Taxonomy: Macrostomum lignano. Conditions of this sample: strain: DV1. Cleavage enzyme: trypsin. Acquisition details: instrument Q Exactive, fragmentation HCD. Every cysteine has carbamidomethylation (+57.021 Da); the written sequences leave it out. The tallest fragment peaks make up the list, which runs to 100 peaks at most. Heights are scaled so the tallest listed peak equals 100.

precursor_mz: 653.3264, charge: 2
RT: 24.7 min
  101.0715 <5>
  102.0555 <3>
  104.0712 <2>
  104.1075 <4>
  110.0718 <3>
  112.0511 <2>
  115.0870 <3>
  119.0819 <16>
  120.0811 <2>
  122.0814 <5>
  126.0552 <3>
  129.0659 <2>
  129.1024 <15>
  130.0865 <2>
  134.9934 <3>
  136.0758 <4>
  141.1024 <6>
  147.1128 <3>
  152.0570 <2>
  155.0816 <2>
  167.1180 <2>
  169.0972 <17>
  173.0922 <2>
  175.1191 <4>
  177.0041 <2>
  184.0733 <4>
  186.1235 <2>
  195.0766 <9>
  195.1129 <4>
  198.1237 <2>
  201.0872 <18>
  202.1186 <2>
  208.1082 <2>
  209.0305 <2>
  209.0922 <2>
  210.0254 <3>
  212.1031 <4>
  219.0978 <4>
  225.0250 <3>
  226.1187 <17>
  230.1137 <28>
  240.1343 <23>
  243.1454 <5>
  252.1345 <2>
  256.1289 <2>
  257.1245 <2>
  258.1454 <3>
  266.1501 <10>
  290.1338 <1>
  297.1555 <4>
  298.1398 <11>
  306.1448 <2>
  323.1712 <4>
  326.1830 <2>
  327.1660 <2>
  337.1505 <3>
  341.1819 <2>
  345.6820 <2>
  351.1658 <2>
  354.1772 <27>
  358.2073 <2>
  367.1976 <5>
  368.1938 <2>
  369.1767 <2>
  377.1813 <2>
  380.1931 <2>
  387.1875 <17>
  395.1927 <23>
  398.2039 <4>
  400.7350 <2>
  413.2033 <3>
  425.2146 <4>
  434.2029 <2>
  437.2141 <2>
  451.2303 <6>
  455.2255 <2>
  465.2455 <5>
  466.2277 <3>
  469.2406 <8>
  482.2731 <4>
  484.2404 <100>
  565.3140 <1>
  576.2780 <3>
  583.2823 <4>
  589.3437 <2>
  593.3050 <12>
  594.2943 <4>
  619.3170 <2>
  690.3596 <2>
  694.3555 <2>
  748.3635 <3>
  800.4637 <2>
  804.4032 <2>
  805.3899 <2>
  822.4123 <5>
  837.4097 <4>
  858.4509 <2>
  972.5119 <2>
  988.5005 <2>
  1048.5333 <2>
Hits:
1. TQPAAPQQPPAEA [99%]
Mods: none
Theoretical neutral mass: 1304.6361 Da
Error: +1.7 ppm
Explained intensity: 61%
Backbone bonds with an ion: 9 of 12
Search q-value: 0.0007
Protein match: Plectin/eS10 N-terminal domain-containing protein (BOX15_Mlig022851g5, A0A267EKI7)
Location: 143-155
Fragment matches:
484.2404	y5
230.1137	b2
354.1772	int(PQQ)
395.1927	int(PPAE)
240.1343	int(PAA)
201.0872	y2-H2O
387.1875	y4
593.3050	int(PAAPQQ)
298.1398	int(PAE)
266.1501	int(PPA)
469.2406	b5
451.2303	b5-H2O
822.4123	b8
101.0715	immonium Q
465.2455	int(PAAPQ)
837.4097	y8
323.1712	int(QPP)
212.1031	b2-H2O
594.2943	y6-H2O
219.0978	y2
425.2146	int(APQQ)
297.1555	int(QPA)
398.2039	b4
466.2277	y5-H2O
102.0555	immonium E
369.1767	y4-H2O
694.3555	b7
202.1186	a2
327.1660	b3
380.1931	b4-H2O
805.3899	b8-NH3
804.4032	b8-H2O
368.1938	int(QPAA)
619.3170	int(PQQPPA)
290.1338	y3